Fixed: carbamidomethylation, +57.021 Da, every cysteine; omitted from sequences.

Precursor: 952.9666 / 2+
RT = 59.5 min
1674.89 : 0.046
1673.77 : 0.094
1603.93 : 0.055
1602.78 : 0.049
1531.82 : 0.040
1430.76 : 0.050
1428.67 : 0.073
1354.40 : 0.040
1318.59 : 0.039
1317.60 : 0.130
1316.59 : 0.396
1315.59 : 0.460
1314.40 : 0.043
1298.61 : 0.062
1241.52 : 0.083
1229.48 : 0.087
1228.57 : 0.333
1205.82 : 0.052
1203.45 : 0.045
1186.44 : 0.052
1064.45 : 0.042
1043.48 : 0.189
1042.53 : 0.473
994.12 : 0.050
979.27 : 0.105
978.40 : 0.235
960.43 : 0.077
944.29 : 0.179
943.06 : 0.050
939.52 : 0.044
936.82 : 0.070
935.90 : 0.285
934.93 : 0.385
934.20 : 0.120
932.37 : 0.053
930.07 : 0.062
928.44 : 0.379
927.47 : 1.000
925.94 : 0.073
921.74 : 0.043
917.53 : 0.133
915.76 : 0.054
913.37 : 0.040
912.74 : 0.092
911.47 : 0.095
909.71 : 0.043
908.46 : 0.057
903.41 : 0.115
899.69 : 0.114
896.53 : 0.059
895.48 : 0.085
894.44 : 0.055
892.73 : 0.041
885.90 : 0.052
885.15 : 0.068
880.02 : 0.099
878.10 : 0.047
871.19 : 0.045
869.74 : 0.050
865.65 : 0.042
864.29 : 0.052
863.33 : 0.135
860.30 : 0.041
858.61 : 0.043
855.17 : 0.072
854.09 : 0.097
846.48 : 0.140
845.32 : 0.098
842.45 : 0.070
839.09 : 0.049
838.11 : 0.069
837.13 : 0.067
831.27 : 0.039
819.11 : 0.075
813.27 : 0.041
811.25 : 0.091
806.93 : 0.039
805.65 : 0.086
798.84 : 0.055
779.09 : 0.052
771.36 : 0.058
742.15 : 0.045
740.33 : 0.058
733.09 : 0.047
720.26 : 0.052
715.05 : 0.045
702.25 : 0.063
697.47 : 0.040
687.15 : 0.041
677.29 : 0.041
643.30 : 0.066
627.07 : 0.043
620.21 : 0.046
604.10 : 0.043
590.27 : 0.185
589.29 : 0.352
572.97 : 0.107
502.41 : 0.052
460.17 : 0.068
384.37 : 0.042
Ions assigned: {"b4-NH3+": 460.17, "y6+": 589.29, "b5+": 590.27, "b6+": 677.29, "b7-H2O+": 845.32, "b7-NH3+": 846.48, "b7+": 863.33, "b7+ 13C": 864.29, "y9+": 927.47, "y9+ 13C": 928.44, "b8-H2O+": 960.43, "b8+": 978.40, "b8+ 13C": 979.27, "y10+": 1042.53, "y10+ 13C": 1043.48, "b10-NH3+": 1186.44, "b10+": 1203.45, "y11+": 1228.57, "y11+ 13C": 1229.48, "y12+": 1315.59, "y13+": 1428.67, "b13+": 1531.82, "b14+": 1602.78, "b14+ 13C": 1603.93, "b15+": 1673.77, "b15+ 13C": 1674.89}
Peptide: FNSQLSWDPQISQAAGR (very strong, 99%)
Formula: C83H125N25O27
Mass error: +0.5 ppm
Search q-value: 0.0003
Measured neutral mass: 1903.919 Da
Residues whose order the peaks leave open: F1-Q4, P9-Q10, S12-Q13, G16-R17

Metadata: The peptides come from proteins digested with trypsin. Peptide fragmentation: CID. Fragment m/z values are accurate only to about 0.5.